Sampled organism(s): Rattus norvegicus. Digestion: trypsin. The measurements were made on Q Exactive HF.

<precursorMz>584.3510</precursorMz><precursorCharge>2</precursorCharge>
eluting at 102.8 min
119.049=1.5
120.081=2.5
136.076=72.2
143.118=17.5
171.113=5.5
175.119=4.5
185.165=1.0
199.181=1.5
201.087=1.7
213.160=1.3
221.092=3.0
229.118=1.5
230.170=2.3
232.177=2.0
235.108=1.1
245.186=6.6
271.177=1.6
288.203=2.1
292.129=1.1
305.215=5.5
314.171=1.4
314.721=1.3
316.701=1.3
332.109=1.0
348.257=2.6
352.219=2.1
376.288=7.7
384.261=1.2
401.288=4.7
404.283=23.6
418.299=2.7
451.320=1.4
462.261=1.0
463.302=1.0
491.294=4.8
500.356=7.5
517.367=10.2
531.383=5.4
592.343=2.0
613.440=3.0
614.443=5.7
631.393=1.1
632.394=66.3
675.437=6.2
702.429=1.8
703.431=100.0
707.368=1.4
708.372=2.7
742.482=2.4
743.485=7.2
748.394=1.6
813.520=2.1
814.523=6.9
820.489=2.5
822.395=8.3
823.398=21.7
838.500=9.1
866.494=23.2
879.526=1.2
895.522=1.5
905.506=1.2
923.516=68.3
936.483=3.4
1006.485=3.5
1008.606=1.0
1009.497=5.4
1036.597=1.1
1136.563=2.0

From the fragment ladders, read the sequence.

The neutral mass of the precursor (m/z 584.3510, 2+) is 1166.687 Da.

b series read N-terminus first; origin at a proton (1.007):
b1 404.283: +403.276 = V with the terminal +304.21
b2 517.367: +113.084 = L/I
b3 632.394: +115.027 = D
b4 703.431: +71.037 = A
b5 866.494: +163.063 = Y
b6 923.516: +57.022 = G
b7 1036.597: +113.081 = L/I
Taking water and the last b ion from MH+ leaves 113.09 = L/I

Peptide match [TMTpro]-VLDAYGLL; calc. mass 1166.687 Da. The steps do not tell L from I, so the letters chosen there are not shown by the ladders.

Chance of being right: 0.99
Assignments:
| m/z | ion |
|---|---|
| 136.076 | imm Y |
| 143.118 | internal GL-CO |
| 171.113 | internal GL |
| 221.092 | internal YG |
| 229.118 | internal LD |
| 235.108 | internal AY |
| 245.186 | y2 |
| 292.129 | internal AYG |
| 305.215 | cleaved tag |
| 376.288 | a1 |
| 404.283 | b1 |
| 517.367 | b2 |
| 632.394 | b3 |
| 675.437 | a4 |
| 703.431 | b4 |
| 838.500 | a5 |
| 866.494 | b5 |
| 895.522 | a6 |
| 905.506 | b6-H2O |
| 923.516 | b6 |
| 1008.606 | a7 |
| 1036.597 | b7 |